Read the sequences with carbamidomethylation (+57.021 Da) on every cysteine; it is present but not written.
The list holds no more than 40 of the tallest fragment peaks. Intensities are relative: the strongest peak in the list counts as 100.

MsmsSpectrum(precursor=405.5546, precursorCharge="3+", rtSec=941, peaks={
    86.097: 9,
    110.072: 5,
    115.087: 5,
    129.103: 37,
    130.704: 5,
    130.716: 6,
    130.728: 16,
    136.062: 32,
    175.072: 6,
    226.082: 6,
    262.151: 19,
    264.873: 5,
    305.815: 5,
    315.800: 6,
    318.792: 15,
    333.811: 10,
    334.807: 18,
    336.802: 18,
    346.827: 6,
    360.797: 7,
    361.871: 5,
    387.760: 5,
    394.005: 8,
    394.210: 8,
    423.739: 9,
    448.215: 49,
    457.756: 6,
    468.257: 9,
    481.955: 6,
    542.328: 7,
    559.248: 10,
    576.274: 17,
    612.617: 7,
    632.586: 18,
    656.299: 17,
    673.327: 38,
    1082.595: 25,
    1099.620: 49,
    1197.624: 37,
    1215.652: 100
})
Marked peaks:
448.215,y4
1099.620,y10
673.327,y6
1082.595,y10-NH3
262.151,y2
576.274,y5
656.299,y6-NH3
559.248,y5-NH3
86.097,immonium L/I
542.328,b5
457.756,y8++
Rank 1: DGKKLPQGESR
Confidence: high
Modifications: none; Molecular formula: C50H87N17O18; Mass error: +0.4 ppm; Intensity explained: 37%; Cleavages seen: 6 of 10; Source protein: LINE-1 type transposase domain-containing protein 1 (L1TD1, Q5T7N2); Organism: Homo sapiens; Neutral mass: 1213.642 Da

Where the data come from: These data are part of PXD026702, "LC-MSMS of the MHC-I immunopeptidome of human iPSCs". The sample originates from Homo sapiens. Proteolytic digestion was not part of the sample preparation. The measurements were made on Q Exactive HF.